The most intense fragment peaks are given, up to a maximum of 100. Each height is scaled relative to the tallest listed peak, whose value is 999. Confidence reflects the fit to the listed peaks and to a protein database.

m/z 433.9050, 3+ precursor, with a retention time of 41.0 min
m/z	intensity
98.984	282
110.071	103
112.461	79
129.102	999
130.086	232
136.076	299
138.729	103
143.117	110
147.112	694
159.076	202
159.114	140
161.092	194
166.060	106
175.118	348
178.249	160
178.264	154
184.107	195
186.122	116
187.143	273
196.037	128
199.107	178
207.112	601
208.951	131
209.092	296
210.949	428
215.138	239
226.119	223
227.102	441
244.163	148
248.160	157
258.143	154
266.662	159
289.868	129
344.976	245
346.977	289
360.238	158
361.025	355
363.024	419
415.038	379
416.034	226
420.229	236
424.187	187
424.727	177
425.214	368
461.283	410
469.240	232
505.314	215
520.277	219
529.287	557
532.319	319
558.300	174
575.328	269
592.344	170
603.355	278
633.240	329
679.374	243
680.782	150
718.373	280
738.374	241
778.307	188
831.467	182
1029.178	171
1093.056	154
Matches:
1. NKPEIDAATGRK	secure
PTMs: none
Precursor error: -0.8 ppm
Share of listed intensity explained: 29%
Bond coverage: 7 of 11
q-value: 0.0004
Annotation:
129.102  y1-H2O
130.086  y1-NH3
147.112  y1
226.119  b2-NH3
266.662  y5++
360.238  y3
461.283  y4
469.240  b4
520.277  y10-H2O++
529.287  y10++
532.319  y5
603.355  y6
831.467  y8

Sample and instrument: Experimental condition: organism: Saccharomyces cerevisiae. Proteins were proteolysed with trypsin. Peptide fragmentation: HCD.